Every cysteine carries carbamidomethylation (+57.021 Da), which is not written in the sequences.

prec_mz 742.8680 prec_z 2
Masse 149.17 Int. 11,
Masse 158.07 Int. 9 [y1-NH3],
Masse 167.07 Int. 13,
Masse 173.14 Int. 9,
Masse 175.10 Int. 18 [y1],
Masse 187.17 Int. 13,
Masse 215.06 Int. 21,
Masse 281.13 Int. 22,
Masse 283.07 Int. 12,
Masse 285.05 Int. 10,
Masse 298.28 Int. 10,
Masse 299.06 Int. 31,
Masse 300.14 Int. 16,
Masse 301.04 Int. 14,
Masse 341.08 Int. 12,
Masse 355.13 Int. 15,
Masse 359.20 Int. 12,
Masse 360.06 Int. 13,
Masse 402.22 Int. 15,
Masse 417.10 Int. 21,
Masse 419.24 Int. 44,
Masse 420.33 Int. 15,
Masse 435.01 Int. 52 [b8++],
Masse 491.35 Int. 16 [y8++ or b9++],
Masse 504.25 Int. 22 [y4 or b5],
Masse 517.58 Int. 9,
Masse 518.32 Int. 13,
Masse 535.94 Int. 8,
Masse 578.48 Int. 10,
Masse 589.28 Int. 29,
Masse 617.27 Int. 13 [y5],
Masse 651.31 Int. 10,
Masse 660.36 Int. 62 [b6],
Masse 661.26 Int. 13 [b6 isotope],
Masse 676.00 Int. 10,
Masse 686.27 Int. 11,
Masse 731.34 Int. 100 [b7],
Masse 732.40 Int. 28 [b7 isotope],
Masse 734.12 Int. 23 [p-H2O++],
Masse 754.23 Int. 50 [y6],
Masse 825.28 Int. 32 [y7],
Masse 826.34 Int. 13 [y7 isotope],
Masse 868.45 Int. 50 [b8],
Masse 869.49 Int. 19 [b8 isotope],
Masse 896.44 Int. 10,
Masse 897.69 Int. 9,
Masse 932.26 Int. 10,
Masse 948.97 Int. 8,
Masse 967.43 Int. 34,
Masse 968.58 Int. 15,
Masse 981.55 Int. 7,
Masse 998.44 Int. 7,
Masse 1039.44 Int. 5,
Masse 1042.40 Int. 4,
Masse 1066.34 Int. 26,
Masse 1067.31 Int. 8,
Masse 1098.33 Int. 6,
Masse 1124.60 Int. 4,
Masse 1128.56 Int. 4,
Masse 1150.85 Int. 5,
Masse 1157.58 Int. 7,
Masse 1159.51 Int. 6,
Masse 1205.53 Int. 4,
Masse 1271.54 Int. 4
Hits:
1) (ac)-MGTGDRAHLESLR (confidence 0.99)
Theoretical neutral mass: 1483.7202 Da
Bonds covered: 4 of 12
Source protein: Threonylcarbamoyl-AMP synthase isoform X1 (yrdc, A0AC58HHP1)
Order not fixed by the main ion series: M1-R6, L9-L12

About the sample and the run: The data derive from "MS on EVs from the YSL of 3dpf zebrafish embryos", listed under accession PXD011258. Derived from Danio rerio. The study characterises extracellular vesicles (exosomes) in zebrafish using CD63-pHluorin as a marker. EVs from cultured zebrafish fibroblasts were profiled first. Then EVs from dissociated 3 dpf embryos expressing CD63-pHluorin in the yolk syncytial layer were enriched by GFP-trap and compared with a background pull-down from non-expressing control embryos. Sample conditions: material: extracellular vesicles. Digestion: trypsin. Precursors were fragmented using HCD; instrument: LTQ Orbitrap. Fragment masses are of low resolution, good to about 0.5 m/z.